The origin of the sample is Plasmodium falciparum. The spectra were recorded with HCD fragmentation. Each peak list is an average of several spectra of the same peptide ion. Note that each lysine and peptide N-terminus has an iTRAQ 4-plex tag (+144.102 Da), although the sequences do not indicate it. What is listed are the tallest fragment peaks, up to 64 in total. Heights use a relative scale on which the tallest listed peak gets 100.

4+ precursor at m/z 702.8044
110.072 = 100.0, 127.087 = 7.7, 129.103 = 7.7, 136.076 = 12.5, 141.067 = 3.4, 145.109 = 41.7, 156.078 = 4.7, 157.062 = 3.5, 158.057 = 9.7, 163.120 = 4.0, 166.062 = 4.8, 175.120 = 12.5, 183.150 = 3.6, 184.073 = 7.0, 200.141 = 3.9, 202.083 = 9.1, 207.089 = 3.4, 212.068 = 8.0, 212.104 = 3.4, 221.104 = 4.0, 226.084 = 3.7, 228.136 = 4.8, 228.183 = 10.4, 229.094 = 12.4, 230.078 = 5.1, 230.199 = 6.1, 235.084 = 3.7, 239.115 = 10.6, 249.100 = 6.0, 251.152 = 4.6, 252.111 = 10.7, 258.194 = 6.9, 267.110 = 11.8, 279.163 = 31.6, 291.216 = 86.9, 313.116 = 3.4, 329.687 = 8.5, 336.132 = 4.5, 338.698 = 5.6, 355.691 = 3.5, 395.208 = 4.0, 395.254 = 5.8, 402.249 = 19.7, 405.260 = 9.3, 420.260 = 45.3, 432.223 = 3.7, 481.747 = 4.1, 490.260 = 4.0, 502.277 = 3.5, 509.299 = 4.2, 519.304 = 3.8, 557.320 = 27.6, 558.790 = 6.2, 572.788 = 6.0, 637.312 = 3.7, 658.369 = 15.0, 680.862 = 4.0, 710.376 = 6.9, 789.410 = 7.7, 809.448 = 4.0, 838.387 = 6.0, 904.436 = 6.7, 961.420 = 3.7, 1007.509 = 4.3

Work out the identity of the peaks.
{"110.07": "imm(H)", "145.11": "intact tag", "184.07": "internal-NS-H2O", "202.08": "internal-NS", "221.10": "internal-TH-H2O", "230.20": "a1", "239.12": "internal-TH", "249.10": "internal-EH-H2O", "252.11": "internal-HN", "258.19": "b1", "267.11": "internal-EH", "279.16": "y3++", "291.22": "y1", "329.69": "y4++", "355.69": "b5++", "395.21": "y5++", "395.25": "b2", "402.25": "y2-H2O", "420.26": "y2", "509.30": "b3", "557.32": "y3", "572.79": "b9-H3PO4++", "637.31": "b10-H3PO4++", "658.37": "y4", "710.38": "b5", "789.41": "y5", "809.45": "b6", "838.39": "b15-H3PO4++", "904.44": "y6", "961.42": "b17-H3PO4++", "1007.51": "b8-H3PO4"}

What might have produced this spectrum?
{"IHNSNVS[Phospho]EHEGGSSNMDMTHEK": "95%"}